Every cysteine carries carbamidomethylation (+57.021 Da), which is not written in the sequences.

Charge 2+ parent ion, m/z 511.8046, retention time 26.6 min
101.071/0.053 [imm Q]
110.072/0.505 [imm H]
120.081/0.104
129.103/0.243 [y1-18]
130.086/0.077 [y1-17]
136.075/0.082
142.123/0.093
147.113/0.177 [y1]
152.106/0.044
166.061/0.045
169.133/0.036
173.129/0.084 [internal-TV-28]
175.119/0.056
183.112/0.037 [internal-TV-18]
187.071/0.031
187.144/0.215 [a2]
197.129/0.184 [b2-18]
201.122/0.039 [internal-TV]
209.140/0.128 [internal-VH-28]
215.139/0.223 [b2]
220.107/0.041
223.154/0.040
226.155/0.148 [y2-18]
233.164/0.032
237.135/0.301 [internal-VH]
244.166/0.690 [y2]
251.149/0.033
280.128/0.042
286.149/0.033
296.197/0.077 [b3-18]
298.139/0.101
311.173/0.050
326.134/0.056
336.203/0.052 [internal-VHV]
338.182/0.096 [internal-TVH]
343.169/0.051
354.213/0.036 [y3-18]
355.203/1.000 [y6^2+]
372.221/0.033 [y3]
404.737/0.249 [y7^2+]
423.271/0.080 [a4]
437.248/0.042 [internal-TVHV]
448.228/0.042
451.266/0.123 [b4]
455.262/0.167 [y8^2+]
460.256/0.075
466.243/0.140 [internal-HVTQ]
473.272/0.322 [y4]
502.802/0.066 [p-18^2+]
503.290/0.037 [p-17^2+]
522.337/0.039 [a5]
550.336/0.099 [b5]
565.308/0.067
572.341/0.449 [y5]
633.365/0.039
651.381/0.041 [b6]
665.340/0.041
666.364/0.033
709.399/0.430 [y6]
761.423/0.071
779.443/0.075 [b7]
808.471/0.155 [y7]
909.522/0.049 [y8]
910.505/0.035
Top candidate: LTVHVTQPK
Estimated probability: 99%
Calculated mass: 1021.5920 Da
Precursor mass error: +2.6 ppm
Matched intensity: 84%
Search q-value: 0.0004
Organism: Homo sapiens
Measured neutral mass: 1021.595 Da
Cleavage: one end was not made by the enzyme
Order not shown by the fragments: none

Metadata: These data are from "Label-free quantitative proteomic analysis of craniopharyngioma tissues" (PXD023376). Source species: Homo sapiens. Frozen tumor tissue digested with trypsin; label-free nanoLC-MS/MS on Ultimate 3000 RSLC with EASY-Spray C18 50 cm column coupled to Q Exactive Plus, data-dependent top-15 HCD acquisition. Sample conditions: material: tumor tissue; clinical group: adamantinomatous craniopharyngioma. The digest was prepared with trypsin. The instrument in this experiment was Q Exactive Plus; ions were fragmented by HCD.